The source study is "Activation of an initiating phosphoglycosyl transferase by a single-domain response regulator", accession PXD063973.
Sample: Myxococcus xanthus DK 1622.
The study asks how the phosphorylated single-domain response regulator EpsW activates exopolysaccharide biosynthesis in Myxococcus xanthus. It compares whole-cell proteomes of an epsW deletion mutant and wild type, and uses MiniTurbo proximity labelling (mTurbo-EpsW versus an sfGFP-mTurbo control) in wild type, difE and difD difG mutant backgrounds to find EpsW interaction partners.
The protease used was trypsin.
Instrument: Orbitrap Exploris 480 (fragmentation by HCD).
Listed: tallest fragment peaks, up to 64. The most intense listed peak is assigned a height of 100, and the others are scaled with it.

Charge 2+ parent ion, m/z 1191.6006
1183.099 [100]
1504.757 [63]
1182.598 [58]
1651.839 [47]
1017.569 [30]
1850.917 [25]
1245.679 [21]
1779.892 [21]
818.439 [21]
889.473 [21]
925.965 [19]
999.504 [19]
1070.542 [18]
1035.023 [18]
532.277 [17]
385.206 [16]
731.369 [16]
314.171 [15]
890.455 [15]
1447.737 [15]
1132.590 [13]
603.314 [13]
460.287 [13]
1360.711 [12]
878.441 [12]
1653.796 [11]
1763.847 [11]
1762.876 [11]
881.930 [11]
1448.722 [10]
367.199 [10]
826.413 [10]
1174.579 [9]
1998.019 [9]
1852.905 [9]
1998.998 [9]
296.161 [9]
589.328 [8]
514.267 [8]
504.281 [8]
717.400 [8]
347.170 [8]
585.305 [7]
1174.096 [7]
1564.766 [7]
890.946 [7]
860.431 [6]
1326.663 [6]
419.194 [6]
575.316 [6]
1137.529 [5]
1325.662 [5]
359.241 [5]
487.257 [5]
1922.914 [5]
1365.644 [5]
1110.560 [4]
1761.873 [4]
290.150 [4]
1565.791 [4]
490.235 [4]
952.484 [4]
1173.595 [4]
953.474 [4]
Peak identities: 359.24 = y3, 460.29 = y4, 589.33 = y5, 717.40 = y6, 818.44 = y7, 889.47 = y8, 1017.57 = y9, 1132.59 = y10, 1245.68 = y11, 1360.71 = y12, 1447.74 = y13, 1504.76 = y14, 1651.84 = y15, 826.41 = y15++, 1779.89 = y16, 890.46 = y16++, 1850.92 = y17, 925.97 = y17++, 1998.02 = y18, 999.50 = y18++, 1035.02 = y19++, 1070.54 = y20++, 314.17 = b3, 385.21 = b4, 532.28 = b5, 603.31 = b6, 731.37 = b7, 878.44 = b8, 1137.53 = b11, 1365.64 = b13, 1564.77 = b15, 1922.91 = b18, 1761.87 = y16-H2O, 1762.88 = y16-NH3, 881.93 = y16-NH3++, 296.16 = b3-H2O, 367.20 = b4-H2O, 514.27 = b5-H2O, 585.31 = b6-H2O, 860.43 = b8-H2O, 504.28 = a5, 575.32 = a6, 1182.60 = prec-H2O++, 1183.10 = prec-NH3++, 290.15 = int AAF, 347.17 = int FAQ
Proposed peptides: {"ELAAFAQFGSDLDKATQETLAR": 0.99}
Mods: none | Mass error: +0.1 ppm | Share of listed intensity explained: 87%